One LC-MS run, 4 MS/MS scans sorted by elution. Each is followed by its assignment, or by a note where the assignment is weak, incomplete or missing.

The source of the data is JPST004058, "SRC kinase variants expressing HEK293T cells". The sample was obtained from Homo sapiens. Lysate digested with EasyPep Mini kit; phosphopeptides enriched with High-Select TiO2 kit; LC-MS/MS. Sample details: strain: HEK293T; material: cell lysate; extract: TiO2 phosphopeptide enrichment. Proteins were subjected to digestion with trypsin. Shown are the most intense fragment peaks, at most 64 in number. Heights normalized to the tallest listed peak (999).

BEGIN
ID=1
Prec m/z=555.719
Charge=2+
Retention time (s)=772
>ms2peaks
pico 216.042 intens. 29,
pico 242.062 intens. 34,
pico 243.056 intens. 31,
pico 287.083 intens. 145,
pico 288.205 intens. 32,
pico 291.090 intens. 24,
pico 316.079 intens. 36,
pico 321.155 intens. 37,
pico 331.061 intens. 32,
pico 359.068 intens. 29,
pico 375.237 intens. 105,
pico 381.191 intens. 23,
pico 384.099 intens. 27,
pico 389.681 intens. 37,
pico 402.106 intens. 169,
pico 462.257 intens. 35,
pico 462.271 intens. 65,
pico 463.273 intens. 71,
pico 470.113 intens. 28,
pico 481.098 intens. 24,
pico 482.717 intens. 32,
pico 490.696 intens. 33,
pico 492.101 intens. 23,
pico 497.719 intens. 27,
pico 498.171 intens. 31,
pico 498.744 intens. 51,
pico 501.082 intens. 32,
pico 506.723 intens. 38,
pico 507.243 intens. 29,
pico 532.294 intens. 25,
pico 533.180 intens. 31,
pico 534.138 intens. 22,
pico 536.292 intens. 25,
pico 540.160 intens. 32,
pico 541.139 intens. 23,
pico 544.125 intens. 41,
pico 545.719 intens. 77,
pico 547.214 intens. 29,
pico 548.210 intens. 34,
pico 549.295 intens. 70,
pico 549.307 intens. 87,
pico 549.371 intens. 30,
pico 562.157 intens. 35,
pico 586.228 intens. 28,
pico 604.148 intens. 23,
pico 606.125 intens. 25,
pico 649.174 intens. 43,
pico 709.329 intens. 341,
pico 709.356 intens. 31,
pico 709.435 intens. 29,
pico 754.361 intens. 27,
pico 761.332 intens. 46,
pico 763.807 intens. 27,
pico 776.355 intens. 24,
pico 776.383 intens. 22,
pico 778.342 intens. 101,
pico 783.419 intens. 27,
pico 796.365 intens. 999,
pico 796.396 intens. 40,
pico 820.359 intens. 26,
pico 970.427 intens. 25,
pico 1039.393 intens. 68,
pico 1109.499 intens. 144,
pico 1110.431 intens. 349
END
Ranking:
#1 AY(+79.97)SC(+57.02)SSSLR [0.99]
Protein match: Zinc finger protein 77 (ZNF77, Q15935); Position in protein: 500-508; Precursor neutral mass: 1109.423 Da; Residues whose order the peaks leave open: L8-R9
Peak assignments: 216.042: imm Y(ph) | 287.083: a2 | 288.205: y2 | 375.237: y3 | 384.099: b3-18 | 389.681: y7-18^2+ | 402.106: b3 | 462.271: y4 | 506.723: prec-98^2+ | 544.125: b4-18 | 547.214: prec-17^2+ | 549.295: y5 | 649.174: b5 | 709.329: y6 | 778.342: y7-18 | 796.365: y7 | 1039.393: y8 | 1110.431: prec

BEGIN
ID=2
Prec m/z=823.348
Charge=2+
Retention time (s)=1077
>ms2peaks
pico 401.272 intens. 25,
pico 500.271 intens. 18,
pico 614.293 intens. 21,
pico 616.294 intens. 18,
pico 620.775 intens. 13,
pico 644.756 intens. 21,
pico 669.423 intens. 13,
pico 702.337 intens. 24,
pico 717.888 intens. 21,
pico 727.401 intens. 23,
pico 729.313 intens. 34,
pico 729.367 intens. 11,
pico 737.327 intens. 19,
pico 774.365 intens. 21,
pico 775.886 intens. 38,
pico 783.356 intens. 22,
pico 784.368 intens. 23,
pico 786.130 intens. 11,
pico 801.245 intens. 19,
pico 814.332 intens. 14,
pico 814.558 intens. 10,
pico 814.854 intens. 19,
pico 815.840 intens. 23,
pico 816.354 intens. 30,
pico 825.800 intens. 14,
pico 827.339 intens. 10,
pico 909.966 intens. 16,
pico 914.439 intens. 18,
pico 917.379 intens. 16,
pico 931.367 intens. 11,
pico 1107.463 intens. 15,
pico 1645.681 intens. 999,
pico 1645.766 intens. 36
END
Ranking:
#1 LNRDDDSDLY(+79.97)SPR [0.50]
#2 LNRDDDSDLYS(+79.97)PR [0.35]
Precursor neutral mass: 1644.681 Da
Peak assignments (best match): 614.293: b5 | 729.313: b6 | 774.365: prec-98^2+ | 814.332: prec-18^2+ | 816.354: b7 | 917.379: y7 | 931.367: b8 | 1645.681: prec

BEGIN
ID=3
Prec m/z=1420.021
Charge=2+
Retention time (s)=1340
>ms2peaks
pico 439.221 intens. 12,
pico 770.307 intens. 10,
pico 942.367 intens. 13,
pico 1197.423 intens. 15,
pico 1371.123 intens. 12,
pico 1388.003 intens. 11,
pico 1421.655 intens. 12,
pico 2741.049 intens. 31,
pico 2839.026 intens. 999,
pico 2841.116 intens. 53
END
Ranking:
#1 GLM(+15.99)AGGRPEGQY(+79.97)S(+79.97)EDEDTDTDEYK [0.30]
#2 GLM(+15.99)AGGRPEGQY(+79.97)SEDEDT(+79.97)DTDEYK [0.15]
#3 GLM(+15.99)AGGRPEGQYS(+79.97)EDEDT(+79.97)DTDEYK [0.05]
Precursor neutral mass: 2838.027 Da
Peak assignments (best match): 439.221: y3 | 770.307: y6 | 1197.423: y19^2+ | 2839.026: prec

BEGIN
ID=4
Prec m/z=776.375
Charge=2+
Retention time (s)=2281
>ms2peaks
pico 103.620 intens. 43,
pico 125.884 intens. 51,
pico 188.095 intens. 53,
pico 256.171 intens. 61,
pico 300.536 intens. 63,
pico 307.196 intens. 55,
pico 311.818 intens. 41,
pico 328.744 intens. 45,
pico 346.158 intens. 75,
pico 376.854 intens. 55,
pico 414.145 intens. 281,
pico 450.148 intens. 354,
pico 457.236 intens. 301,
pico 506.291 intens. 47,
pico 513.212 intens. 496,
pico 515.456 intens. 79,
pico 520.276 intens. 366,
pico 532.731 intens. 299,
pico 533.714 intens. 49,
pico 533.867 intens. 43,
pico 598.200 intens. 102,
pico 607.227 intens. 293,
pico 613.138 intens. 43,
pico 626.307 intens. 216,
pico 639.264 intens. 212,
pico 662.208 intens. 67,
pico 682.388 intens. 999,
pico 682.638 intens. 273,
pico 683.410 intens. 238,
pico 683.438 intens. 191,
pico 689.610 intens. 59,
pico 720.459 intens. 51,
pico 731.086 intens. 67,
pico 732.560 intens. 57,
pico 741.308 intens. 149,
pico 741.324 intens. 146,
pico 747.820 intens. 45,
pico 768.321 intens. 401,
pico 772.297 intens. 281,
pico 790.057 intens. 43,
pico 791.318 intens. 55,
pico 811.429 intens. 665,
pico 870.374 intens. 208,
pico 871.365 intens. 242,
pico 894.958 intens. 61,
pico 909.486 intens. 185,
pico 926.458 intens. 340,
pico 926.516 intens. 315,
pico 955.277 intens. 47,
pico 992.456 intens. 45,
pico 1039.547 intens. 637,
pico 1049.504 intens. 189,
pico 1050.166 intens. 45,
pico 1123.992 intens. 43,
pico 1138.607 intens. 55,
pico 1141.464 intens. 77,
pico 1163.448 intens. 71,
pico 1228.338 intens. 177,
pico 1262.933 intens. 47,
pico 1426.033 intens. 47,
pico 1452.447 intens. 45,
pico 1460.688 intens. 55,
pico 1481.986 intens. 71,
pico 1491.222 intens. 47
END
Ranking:
#1 AVY(+79.97)VLDEPEPAIR [0.90]
Protein match: Bromo adjacent homology domain-containing 1 protein (BAHD1, Q8TBE0); Position in protein: 601-613; Precursor neutral mass: 1550.735 Da; Residues whose order the peaks leave open: A1-Y3, P8-R13
Peak assignments: 414.145: b3 | 513.212: b4 | 520.276: y9^2+ | 682.388: y6 | 741.324: b6 | 811.429: y7 | 870.374: b7 | 926.458: y8 | 1039.547: y9 | 1138.607: y10